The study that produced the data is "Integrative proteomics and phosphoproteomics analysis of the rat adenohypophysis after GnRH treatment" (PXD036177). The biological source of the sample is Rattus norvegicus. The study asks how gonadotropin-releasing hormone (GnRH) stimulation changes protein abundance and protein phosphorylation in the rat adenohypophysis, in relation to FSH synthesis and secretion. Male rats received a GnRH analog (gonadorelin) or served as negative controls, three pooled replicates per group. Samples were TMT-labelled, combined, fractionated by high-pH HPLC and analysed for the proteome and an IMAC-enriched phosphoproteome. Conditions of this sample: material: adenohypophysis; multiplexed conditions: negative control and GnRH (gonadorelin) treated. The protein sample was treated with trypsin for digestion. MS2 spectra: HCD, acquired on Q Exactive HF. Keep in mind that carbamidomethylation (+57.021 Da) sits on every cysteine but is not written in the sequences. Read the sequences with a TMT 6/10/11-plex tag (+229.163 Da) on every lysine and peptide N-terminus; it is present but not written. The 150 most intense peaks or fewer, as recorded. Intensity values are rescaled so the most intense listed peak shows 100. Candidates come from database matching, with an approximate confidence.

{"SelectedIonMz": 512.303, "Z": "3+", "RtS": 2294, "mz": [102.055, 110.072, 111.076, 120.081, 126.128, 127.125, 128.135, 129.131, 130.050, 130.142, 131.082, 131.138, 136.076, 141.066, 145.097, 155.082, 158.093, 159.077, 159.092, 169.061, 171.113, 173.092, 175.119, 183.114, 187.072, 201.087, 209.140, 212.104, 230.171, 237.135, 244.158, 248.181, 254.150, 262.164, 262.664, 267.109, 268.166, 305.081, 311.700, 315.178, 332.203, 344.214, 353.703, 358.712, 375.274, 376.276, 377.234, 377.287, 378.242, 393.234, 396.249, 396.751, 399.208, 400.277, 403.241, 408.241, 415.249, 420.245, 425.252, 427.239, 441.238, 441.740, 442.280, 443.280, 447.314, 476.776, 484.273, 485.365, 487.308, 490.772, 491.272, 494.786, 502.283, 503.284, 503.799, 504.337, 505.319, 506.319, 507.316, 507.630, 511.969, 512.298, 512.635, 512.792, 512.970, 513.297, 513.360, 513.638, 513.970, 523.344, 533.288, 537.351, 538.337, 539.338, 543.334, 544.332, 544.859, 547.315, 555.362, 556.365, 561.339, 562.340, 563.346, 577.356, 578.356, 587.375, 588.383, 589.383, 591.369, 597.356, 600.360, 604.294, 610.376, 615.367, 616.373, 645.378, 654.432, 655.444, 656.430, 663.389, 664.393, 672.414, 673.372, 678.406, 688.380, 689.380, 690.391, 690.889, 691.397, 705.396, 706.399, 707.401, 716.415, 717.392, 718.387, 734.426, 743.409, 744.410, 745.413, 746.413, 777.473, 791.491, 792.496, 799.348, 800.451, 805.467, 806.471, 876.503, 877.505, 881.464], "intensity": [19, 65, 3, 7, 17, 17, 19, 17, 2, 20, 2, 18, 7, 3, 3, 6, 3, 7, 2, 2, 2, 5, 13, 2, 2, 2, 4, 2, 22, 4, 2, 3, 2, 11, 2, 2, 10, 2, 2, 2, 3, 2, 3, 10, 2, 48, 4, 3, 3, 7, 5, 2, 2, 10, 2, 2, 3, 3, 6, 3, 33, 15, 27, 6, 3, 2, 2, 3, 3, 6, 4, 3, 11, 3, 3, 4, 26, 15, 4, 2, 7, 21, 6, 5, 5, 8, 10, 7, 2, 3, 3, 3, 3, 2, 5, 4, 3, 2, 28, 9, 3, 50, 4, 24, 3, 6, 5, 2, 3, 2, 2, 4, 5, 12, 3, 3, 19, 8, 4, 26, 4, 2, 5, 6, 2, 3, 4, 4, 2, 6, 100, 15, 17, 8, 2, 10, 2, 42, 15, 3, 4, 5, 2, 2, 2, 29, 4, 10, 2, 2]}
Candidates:
* NASLEHVLPGLR	0.99
Modified residues: only the fixed ones
Monoisotopic mass: 1533.8830 Da
Bond coverage: 9 of 11
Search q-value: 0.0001
Measured neutral mass: 1533.887 Da
Residues the ladder does not order: P9-L11
Peaks accounted for: 102.055 (imm E); 110.072 (imm H); 111.076 (imm H isotope); 126.128 (reporter); 127.125 (reporter); 128.135 (reporter); 129.131 (reporter); 130.142 (reporter); 131.138 (reporter); 158.093 (y(1)-NH3); 175.119 (y(1)); 230.171 (tag ion); 268.166 (int LPG); 344.214 (b(1)); 396.249 (y(7)^2+); 396.751 (y(7)^2+ isotope); 415.249 (b(2)); 425.252 (y(4)-NH3); 441.238 (b(6)^2+); 441.740 (b(6)^2+ isotope); 442.280 (y(4)); 443.280 (y(4) isotope); 484.273 (b(3)-H2O); 490.772 (b(7)^2+); 491.272 (b(7)^2+ isotope); 502.283 (b(3)); 503.284 (b(3) isotope); 538.337 (y(5)-NH3); 539.338 (y(5)-NH3 isotope); 547.315 (b(8)^2+); 555.362 (y(5)); 556.365 (y(5) isotope); 587.375 (a(4)); 597.356 (b(4)-H2O); 615.367 (b(4)); 616.373 (b(4) isotope); 654.432 (y(6)); 716.415 (a(5)); 744.410 (b(5)); 745.413 (b(5) isotope); 746.413 (b(5) 2nd isotope); 791.491 (y(7)); 792.496 (y(7) isotope); 881.464 (b(6))